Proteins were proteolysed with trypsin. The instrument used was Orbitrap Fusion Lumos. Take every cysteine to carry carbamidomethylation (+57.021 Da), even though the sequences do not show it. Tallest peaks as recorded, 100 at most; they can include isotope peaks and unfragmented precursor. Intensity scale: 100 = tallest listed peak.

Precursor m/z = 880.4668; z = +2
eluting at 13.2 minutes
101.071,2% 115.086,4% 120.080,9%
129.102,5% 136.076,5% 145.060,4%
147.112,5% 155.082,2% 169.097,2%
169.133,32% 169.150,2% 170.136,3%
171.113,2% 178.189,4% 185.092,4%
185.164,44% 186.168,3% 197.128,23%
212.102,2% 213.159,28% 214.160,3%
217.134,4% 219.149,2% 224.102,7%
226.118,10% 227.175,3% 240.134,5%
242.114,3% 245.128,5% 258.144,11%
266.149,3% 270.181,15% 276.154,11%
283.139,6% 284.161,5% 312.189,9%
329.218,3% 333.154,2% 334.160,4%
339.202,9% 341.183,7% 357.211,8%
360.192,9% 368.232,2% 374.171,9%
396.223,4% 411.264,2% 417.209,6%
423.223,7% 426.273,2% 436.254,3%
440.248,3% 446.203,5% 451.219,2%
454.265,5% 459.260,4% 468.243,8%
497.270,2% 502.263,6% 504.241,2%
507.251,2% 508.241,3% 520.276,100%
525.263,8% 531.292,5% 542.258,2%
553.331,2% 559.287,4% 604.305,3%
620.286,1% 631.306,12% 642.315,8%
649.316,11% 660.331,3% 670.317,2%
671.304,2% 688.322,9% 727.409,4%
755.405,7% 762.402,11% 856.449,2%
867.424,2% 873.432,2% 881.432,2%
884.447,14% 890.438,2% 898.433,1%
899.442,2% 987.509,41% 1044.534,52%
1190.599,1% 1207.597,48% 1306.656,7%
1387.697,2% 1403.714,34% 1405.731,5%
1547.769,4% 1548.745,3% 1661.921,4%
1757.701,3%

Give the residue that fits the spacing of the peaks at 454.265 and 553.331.
The gap equals 99.066 and corresponds to valine (V), which has a residue mass of 99.068.

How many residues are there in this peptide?
A total of 16 residues.

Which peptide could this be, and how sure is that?
- VLGSPVYGPQLEPFEK (confidence 99%)

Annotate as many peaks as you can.
101.071: immonium Q, 120.080: immonium F, 129.102: y1-H2O, 136.076: immonium Y, 145.060: int. GS, 147.112: y1, 155.082: int. GP, 169.133: int. PV-CO, 170.136: int. PV-CO isotope, 171.113: int. LG, 185.092: int. SP, 185.164: a2, 186.168: a2 isotope, 197.128: int. PV, 213.159: b2, 217.134: int. PF-CO, 224.102: int. GSP-H2O, 226.118: int. PQ, 242.114: int. GSP, 245.128: int. PF, 258.144: y2-H2O, 266.149: int. SPV-H2O, 270.181: b3, 276.154: y2, 283.139: int. GPQ, 284.161: int. SPV, 329.218: a4, 339.202: b4-H2O, 341.183: int. GSPV, 357.211: b4, 360.192: int. PVY, 374.171: int. EPF, 396.223: int. GPQL, 417.209: int. PVYG, 423.223: y3, 426.273: a5, 436.254: b5-H2O, 446.203: int. YGPQ, 454.265: b5, 468.243: int. PQLE, 502.263: y4-H2O, 520.276: y4, 553.331: b6, 604.305: y10 2+, 631.306: y5-H2O, 649.316: y5, 755.405: b8-H2O, 762.402: y6, 873.432: y7-NH3, 987.509: y8, 1044.534: y9, 1207.597: y10, 1306.656: y11, 1403.714: y12, 1547.769: y14

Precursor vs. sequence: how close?
The calculated m/z comes out at 880.4669, for an error of -0.1 ppm.

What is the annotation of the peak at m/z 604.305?
The ion observed at m/z 604.305 is y10 2+. It represents the last 10 residues (YGPQLEPFEK), charge 2+.